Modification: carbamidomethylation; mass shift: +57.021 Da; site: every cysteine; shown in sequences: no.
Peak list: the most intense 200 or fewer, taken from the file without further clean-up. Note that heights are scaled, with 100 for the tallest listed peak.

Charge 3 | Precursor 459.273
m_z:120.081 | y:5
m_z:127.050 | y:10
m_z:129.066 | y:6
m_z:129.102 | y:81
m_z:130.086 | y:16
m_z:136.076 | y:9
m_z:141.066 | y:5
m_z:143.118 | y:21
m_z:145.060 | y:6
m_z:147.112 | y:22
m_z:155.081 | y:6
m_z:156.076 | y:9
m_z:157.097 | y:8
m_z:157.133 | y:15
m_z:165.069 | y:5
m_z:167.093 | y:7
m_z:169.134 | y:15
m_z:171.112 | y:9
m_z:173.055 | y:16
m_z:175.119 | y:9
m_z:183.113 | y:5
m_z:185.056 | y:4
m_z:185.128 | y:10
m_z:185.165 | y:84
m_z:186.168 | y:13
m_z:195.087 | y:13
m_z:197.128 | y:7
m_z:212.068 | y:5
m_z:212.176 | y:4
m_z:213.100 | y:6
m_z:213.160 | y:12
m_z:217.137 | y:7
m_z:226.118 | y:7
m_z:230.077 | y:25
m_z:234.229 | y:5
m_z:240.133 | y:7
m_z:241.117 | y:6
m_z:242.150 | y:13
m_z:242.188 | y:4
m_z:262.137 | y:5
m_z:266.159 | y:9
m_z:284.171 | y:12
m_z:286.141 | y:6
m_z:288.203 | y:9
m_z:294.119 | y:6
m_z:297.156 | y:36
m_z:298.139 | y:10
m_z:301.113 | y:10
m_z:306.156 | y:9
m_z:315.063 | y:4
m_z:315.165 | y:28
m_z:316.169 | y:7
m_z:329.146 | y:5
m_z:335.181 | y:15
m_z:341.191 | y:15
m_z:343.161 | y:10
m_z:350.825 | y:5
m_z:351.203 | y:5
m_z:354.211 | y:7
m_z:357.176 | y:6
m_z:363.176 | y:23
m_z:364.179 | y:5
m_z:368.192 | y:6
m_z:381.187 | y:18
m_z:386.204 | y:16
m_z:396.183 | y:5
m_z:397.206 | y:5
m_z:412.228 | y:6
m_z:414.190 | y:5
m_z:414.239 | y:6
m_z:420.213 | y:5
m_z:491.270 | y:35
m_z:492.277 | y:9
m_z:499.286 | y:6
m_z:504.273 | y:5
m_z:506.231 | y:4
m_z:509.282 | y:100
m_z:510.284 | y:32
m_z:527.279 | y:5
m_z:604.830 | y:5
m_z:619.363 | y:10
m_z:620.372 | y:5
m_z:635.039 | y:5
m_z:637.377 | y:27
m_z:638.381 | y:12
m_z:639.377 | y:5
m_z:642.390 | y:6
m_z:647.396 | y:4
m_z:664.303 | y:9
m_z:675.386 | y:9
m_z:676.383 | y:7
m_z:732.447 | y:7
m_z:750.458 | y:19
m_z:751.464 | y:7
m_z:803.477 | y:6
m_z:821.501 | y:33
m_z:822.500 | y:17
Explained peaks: 129.102 [y1-H2O]; 130.086 [y1-NH3]; 147.112 [y1]; 185.165 [a2]; 186.168 [a2 13C]; 213.160 [b2]; 226.118 [int PAG]; 230.077 [int GDG]; 242.150 [int GIA]; 242.188 [a3]; 266.159 [y2-H2O]; 284.171 [y2]; 286.141 [int DGI]; 329.146 [int VGDG]; 341.191 [y3]; 343.161 [int GDGI]; 354.211 [int KPAG]; 357.176 [int DGIA]; 363.176 [int PAGH]; 364.179 [int PAGH 13C]; 412.228 [y4]; 509.282 [y5]; 510.284 [y5 13C]; 637.377 [y6]; 638.381 [y6 13C]; 750.458 [y7]; 751.464 [y7 13C]; 821.501 [y8]; 822.500 [y8 13C]
Peptide: IVGDGIAIKPAGHK
Confidence: very high
Mods: none | Theoretical neutral mass: 1374.7983 Da | Explained intensity: 51% | Bond coverage: 9 of 13 | Protein's organism: Proteus mirabilis | Neutral mass: 1374.797 Da | Order taken from the database: I1-V2, G3-I6

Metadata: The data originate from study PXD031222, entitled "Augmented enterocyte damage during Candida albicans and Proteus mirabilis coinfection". Species in the dataset: Candida albicans and Proteus mirabilis HI4320. Recorded for this sample: strain: HI4320; medium: KBM cell culture medium; treatment: none (unconditioned medium); time: 5 h. The digestion used trypsin. Instrument of acquisition: Q Exactive HF.